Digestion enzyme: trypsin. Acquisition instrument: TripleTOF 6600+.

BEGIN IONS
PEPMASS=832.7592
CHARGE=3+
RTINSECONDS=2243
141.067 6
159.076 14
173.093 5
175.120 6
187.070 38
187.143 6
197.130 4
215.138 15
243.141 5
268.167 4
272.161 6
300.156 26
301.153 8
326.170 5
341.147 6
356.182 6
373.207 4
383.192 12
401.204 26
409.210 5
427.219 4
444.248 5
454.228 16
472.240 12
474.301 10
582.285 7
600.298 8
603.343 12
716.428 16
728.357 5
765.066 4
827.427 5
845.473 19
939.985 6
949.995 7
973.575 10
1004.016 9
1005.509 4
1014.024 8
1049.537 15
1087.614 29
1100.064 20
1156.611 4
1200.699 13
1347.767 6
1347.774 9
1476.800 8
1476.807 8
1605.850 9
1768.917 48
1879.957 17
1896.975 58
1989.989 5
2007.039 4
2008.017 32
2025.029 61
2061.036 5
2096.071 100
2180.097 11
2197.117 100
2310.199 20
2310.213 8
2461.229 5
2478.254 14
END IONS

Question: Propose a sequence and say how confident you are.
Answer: GELTAQQYEEFINKEIETVVR
Reliability: near certain

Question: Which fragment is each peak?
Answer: 159.076 -> a2, 173.093 -> TA internal, 175.120 -> y1, 187.070 -> b2, 187.143 -> LT-CO internal, 197.130 -> LT-H2O internal, 215.138 -> LT internal, 272.161 -> a3, 300.156 -> b3, 301.153 -> TAQ internal, 373.207 -> a4, 383.192 -> b4-H2O, 401.204 -> b4, 444.248 -> a5, 454.228 -> b5-H2O, 472.240 -> b5, 474.301 -> y4, 582.285 -> b6-H2O, 600.298 -> b6, 603.343 -> y5, 716.428 -> y6, 728.357 -> b7, 845.473 -> y7, 939.985 -> y15-H2O^2+, 973.575 -> y8, 1004.016 -> y16-H2O^2+, 1087.614 -> y9, 1200.699 -> y10, 1347.767 -> y11, 1476.807 -> y12, 1605.850 -> y13, 1768.917 -> y14, 1879.957 -> y15-NH3, 1896.975 -> y15, 2007.039 -> y16-H2O, 2008.017 -> y16-NH3, 2025.029 -> y16, 2096.071 -> y17, 2180.097 -> y18-NH3, 2197.117 -> y18, 2310.199 -> y19

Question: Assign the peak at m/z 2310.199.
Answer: The signal at m/z 2310.199 corresponds to y19, namely the last 19 residues (LTAQQYEEFINKEIETVVR), charge 1+.

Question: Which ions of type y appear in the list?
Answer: y1, y4, y5, y6, y7, y8, y9, y10, y11, y12, y13, y14, y15, y16, y17, y18 and y19.

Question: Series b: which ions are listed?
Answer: b2, b3, b4, b5, b6 and b7.